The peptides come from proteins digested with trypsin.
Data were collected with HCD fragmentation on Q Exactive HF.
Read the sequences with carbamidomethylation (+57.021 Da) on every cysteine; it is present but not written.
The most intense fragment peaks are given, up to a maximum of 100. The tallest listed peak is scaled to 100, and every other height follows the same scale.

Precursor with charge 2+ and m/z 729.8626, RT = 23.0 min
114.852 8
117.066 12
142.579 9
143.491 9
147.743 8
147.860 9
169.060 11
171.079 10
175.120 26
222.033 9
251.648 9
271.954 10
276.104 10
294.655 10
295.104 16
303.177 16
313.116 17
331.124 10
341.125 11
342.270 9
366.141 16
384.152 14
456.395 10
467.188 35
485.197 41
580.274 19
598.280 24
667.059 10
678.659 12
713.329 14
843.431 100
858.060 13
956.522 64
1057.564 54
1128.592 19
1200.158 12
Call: EGGSATIIPNSEGAR, 90%
PTMs: none
Calculated mass: 1457.7110 Da
Share of listed intensity explained: 58%
Neutral mass: 1457.711 Da
What each peak is: 169.060: b2-H2O, 175.120: y1, 303.177: y3, 313.116: b4-H2O, 331.124: b4, 384.152: b5-H2O, 485.197: b6-H2O, 598.280: b7-H2O, 843.431: y8, 956.522: y9, 1057.564: y10, 1128.592: y11